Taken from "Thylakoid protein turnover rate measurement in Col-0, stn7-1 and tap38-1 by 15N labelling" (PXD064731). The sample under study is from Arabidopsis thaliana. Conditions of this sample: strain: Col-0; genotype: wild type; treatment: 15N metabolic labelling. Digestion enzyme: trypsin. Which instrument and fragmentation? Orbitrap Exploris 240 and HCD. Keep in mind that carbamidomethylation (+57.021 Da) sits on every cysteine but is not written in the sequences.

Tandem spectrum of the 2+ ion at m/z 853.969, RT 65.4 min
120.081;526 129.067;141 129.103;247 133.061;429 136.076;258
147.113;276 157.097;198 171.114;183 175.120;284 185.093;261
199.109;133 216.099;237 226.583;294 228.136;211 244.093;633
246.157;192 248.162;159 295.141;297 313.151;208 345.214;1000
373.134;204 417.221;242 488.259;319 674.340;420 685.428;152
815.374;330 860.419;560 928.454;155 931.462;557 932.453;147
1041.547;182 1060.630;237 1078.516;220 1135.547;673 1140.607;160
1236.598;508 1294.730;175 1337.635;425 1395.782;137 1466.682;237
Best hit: PSQTSFFQVLNIPTK 0.70
Precursor neutral mass: 1705.923 Da
Explained peaks: Imm-F = 120.08 | y1-H2O = 129.10 | y1 = 147.11 | a2 = 157.10 | b2 = 185.09 | y2 = 248.16 | b3-H2O = 295.14 | b3 = 313.15 | y3 = 345.21 | y6 = 685.43